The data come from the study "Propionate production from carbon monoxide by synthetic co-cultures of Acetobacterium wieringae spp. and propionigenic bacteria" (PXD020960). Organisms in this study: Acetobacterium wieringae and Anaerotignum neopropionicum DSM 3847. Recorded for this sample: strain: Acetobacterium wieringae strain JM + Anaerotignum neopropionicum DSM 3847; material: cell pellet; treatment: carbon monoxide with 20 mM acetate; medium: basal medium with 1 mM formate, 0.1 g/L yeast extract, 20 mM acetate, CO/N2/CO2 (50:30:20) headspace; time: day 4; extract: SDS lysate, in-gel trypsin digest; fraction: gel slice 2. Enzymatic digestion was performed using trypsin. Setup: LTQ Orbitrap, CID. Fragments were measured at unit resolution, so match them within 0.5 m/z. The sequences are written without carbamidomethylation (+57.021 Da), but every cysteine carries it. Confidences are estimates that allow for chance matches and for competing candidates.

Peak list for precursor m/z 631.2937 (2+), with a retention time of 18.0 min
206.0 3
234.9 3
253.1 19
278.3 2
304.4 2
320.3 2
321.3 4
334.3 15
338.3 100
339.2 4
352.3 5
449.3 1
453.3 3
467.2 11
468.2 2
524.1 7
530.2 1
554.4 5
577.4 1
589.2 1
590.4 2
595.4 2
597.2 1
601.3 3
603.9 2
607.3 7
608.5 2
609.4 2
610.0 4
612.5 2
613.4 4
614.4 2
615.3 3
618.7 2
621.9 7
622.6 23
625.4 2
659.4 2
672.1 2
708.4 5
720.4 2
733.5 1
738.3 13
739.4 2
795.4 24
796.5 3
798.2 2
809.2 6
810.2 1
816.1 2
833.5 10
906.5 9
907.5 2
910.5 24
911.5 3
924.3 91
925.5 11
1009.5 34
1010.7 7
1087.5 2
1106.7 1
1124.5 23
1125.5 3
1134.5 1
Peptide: HDVDSAIADYR, almost certain, 99%
Modified residues: none | Theoretical neutral mass: 1260.5735 Da | Error: -0.5 ppm | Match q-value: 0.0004 | Residues the ladder does not order: A6-I7, Y10-R11
Fragment annotation: 338.3 -> y2; 924.3 -> b9; 1009.5 -> y9; 795.4 -> y7; 910.5 -> y8; 1124.5 -> y10; 622.6 -> p-H2O++; 253.1 -> b2; 334.3 -> b3-H2O; 738.3 -> b7; 467.2 -> b4; 906.5 -> b9-H2O; 607.3 -> b6-H2O; 524.1 -> y4; 809.2 -> b8; 352.3 -> b3; 708.4 -> y6; 1125.5 -> y10 isotope; 453.3 -> y3; 796.5 -> y7 isotope; 911.5 -> y8 isotope; 720.4 -> b7-H2O; 907.5 -> b9-H2O isotope; 468.2 -> b4 isotope; 739.4 -> b7 isotope; 810.2 -> b8 isotope